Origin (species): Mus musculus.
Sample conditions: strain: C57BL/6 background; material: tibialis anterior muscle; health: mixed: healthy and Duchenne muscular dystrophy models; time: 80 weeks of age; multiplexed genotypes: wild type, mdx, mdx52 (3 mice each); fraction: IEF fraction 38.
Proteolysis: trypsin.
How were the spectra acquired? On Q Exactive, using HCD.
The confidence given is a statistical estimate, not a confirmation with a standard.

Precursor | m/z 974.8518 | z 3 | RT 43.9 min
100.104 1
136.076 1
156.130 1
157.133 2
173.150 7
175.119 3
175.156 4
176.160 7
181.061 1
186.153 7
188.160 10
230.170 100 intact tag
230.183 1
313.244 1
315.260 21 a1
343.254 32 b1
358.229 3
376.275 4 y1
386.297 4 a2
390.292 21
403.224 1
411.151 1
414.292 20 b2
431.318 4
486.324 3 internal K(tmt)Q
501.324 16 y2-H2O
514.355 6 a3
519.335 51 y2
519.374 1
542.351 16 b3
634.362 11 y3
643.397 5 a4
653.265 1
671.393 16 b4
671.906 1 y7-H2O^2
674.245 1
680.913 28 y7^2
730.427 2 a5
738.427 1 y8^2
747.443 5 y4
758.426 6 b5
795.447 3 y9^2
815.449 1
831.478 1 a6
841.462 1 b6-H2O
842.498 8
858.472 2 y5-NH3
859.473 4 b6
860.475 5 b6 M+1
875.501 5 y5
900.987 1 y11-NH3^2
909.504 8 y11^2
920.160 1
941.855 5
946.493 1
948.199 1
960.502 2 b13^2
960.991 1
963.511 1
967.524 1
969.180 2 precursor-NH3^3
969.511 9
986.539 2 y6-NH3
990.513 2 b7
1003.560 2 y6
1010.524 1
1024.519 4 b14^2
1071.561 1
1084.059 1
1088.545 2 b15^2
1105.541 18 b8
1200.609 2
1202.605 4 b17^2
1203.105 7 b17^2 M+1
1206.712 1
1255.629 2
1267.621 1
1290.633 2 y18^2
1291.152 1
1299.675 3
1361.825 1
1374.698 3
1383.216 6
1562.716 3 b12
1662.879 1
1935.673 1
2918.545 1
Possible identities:
  (tmt)-LAQESTMDVENDK(tmt)QQLDE(me)K(tmt) (confidence 90%)
Modifications: a TMT 6/10/11-plex tag on the N-terminus, a TMT 6/10/11-plex tag on K13, methylation on E18 and a TMT 6/10/11-plex tag on K19; Elemental formula: C115[13C]12H211N28[15N]3O44S; Calculated monoisotopic mass: 2921.5261 Da; Precursor mass error: +2.6 ppm; Intensity explained: 76%; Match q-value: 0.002; Measured neutral mass: 2921.534 Da; Order not shown by the fragments: V9-E10